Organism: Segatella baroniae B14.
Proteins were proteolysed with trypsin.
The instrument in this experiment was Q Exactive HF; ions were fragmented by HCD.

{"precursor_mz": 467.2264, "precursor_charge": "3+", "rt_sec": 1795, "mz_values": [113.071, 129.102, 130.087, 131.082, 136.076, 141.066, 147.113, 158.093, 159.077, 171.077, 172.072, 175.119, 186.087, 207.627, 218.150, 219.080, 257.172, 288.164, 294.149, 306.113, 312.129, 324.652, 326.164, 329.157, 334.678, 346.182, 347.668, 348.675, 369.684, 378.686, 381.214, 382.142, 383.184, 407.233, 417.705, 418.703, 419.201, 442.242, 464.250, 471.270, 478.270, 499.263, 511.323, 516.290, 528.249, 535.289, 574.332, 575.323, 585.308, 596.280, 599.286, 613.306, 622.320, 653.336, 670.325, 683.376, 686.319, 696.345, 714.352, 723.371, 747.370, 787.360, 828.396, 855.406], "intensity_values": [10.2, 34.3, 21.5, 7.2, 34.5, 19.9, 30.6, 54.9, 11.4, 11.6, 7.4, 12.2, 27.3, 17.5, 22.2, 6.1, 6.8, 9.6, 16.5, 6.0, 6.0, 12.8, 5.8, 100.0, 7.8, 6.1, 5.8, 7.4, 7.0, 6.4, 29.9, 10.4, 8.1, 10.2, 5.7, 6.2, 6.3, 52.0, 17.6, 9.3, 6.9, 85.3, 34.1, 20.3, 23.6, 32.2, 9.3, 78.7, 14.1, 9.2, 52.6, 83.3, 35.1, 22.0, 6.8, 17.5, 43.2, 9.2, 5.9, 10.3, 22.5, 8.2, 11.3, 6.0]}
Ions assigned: y1 +K at 147.113, y2 +A at 218.150, y3 +Y at 381.214, y4 +M(+15.99) at 528.249, y5 +A at 599.286, y6 +S at 686.319, y7 +T at 787.360, b3 +RGD at 329.157, b4 +I at 442.242, b5 +G at 499.263, b6 +N at 613.306, b7 +T at 714.352, y1-H2O at 129.102, y1-NH3 at 130.087, y4-CH4SO at 464.250, y5-CH4SO at 535.289, y6-CH4SO at 622.320, y7-CH4SO at 723.371, b3-NH3 at 312.129, b6-NH3 at 596.280, b7-H2O at 696.345, b7-H2O++ at 348.675, a5 at 471.270, a6 at 585.308, SA-CO internal at 131.082, SA-H2O internal at 141.066, SA internal at 159.077, GN internal at 172.072, AM(+15.99) internal at 219.080, SAM(+15.99) internal at 306.113, AM(+15.99)Y internal at 382.142, Imm-Y at 136.076
Candidates:
#1 RGDIGNTSAM(+15.99)YAK [0.99]
Modifications: oxidation on M10 | Calculated monoisotopic mass: 1398.6562 Da | Precursor error: +0.9 ppm | Intensity explained: 63% | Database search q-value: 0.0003 | From protein: Orotidine 5'-phosphate decarboxylase (pyrF, D8DWV0) | Position in protein: 97-109 | Neutral mass: 1398.657 Da
Probable second peptide in the scan: NAGDPALM(+15.99)K, 2+, precursor 466.73. Ions: b2 at 186.087, y2 at 294.149, y3 at 407.233, y4 at 478.270, y5 at 575.323, y7 at 747.370